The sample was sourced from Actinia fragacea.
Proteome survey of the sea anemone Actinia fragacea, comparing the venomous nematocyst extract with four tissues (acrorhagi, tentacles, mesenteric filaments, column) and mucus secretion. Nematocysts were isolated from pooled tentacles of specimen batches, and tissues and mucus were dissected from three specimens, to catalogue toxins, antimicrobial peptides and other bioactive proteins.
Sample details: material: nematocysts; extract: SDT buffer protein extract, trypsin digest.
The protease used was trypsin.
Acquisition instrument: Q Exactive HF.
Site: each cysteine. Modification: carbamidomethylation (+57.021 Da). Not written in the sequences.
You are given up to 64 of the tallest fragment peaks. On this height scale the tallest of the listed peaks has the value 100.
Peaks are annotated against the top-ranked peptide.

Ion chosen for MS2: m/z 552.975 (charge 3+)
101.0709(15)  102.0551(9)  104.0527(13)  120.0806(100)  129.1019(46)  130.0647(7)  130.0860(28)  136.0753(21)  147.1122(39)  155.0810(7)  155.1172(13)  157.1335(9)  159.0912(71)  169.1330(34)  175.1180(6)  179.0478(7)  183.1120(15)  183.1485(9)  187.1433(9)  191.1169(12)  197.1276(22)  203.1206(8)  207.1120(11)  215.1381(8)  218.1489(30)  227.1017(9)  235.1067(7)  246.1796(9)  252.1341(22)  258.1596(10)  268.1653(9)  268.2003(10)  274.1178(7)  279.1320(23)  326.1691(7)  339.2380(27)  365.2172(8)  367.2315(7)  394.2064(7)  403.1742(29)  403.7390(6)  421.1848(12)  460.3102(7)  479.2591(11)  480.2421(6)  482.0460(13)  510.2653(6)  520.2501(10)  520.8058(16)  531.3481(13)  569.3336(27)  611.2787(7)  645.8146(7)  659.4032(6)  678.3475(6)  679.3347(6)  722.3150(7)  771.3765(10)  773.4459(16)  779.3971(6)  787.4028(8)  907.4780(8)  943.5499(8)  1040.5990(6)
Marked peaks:
- y1 +K, 147.1122
- y2 +V, 246.1796
- y4 +TL, 460.3102
- y5 +A, 531.3481
- y6 +Q, 659.4032
- y7 +N, 773.4459
- y9 +GL, 943.5499
- y10 +P, 1040.5990
- y10(2+), 520.8058
- y11(2+) +P, 569.3336
- b2 +FS, 235.1067
- b3 +W, 421.1848
- b4 +V, 520.2501
- b7 +PPG, 771.3765
- y1-H2O, 129.1019
- y1-NH3, 130.0860
- b3-H2O, 403.1742
- a2, 207.1120
- PG internal, 155.0810
- VP-CO internal, 169.1330
- TL-CO internal, 187.1433
- VP internal, 197.1276
- TL internal, 215.1381
- PPG internal, 252.1341
- PGL internal, 268.1653
- SW internal, 274.1178
- PPGL internal, 365.2172
- PPGLN internal, 479.2591
- PGLNQ internal, 510.2653
- Q immonium, 101.0709
- F immonium, 120.0806
- W immonium, 159.0912
What it could be:
  FSWVPPGLNQATLVK, 99%
Elemental formula: C79H121N19O20
Calculated mass: 1655.9035 Da
Explained intensity: 65%
Bonds covered: 12 of 14
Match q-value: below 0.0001
Protein: Testin-like isoform X1 (LOC116301239, A0A6P8IH80)
Location: 112-126
Precursor neutral mass: 1655.903 Da
Order not fixed by the main ion series: F1-S2, T12-L13